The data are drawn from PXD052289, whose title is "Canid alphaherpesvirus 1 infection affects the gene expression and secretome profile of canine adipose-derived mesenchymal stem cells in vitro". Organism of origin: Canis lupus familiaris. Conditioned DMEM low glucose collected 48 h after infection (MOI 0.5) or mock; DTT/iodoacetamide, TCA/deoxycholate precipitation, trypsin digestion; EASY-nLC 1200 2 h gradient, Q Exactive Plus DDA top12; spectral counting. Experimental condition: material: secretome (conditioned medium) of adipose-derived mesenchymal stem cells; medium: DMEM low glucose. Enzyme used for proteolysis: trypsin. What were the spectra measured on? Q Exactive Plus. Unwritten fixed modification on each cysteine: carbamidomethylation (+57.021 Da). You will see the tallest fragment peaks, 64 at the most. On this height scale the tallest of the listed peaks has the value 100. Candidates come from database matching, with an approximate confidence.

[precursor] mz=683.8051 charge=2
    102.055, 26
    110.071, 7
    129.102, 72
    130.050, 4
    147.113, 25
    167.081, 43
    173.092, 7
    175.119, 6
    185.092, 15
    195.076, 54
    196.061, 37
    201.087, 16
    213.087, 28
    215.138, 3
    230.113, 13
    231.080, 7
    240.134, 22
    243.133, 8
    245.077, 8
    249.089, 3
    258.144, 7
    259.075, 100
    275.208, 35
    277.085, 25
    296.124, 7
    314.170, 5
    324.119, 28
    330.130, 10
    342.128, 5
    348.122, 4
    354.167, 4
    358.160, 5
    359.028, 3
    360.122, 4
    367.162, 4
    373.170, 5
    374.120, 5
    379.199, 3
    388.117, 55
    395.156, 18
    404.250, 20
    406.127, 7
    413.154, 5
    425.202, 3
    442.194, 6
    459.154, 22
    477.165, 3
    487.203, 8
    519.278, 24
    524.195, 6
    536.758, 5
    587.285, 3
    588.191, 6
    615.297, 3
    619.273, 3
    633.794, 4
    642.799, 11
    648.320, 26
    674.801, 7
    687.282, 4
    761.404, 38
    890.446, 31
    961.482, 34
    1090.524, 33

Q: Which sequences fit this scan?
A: EM(ox)EAELEDEKK [0.99]

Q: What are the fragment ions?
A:
a1 102.055
y1-H2O 129.102
y1 147.113
internal EA-CO 173.092
internal EA 201.087
b2-CH4SO 213.087
internal EL-CO 215.138
internal EK-H2O 240.134
internal EL 243.133
internal ED 245.077
a2 249.089
internal EK 258.144
b2-H2O 259.075
y2 275.208
b2 277.085
internal AEL 314.170
internal EAE 330.130
b3-CH4SO 342.128
internal M(ox)EA 348.122
internal LED 358.160
internal DEK 373.170
internal EDE 374.120
b3-H2O 388.117
y3 404.250
b3 406.127
b4-H2O 459.154
b4 477.165
internal ELED 487.203
y4 519.278
y9-H2O++ 536.758
y5 648.320
prec-H2O++ 674.801
y6 761.404
y7 890.446
y8 961.482
y9 1090.524